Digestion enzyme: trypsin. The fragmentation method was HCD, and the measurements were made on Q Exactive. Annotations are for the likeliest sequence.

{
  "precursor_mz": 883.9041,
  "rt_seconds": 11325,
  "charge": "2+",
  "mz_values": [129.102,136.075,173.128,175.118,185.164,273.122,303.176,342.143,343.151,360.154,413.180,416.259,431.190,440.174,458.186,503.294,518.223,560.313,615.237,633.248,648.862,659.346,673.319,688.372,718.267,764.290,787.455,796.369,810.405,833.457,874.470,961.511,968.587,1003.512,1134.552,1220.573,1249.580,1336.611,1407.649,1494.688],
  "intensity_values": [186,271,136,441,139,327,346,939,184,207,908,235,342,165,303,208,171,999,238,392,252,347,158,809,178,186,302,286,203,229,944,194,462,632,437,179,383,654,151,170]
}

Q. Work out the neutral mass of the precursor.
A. First m/z − 1.00728, then × 2: 1765.794 Da.

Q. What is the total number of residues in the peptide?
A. Residues: 16.

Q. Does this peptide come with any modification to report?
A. Yes, it carries formylation on the N-terminus.

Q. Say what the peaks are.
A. 175.118 [y1 +R]; 303.176 [y2 +Q]; 416.259 [y3 +I]; 503.294 [y4 +S]; 560.313 [y5 +G]; 688.372 [y6 +Q]; 874.470 [y8 +SV]; 1003.512 [y9 +E]; 1134.552 [y10 +M]; 1249.580 [y11 +D]; 1336.611 [y12 +S]; 1407.649 [y13 +A]; 1494.688 [y14 +S]; 796.369 [y15²⁺ +P]; 273.122 [b2 +(+27.99)-FP]; 360.154 [b3 +S]; 431.190 [b4 +A]; 518.223 [b5 +S]; 633.248 [b6 +D]; 764.290 [b7 +M]; 342.143 [b3-H2O]; 413.180 [b4-H2O]; 615.237 [b6-H2O]; 458.186 [internal-PSASD]

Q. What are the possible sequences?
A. (+27.99)-FPSASDMESVQGSIQR
Reliability: 90%

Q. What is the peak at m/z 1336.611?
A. m/z 1336.611 is y12: the last 12 residues (SDMESVQGSIQR), charge 1+.

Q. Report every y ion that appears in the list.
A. y1, y2, y3, y4, y5, y6, y8, y9, y10, y11, y12, y13, y14 and y15.

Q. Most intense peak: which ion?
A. The peak at m/z 560.313 is assigned to y5, which represents the last 5 residues (GSIQR), charge 1+.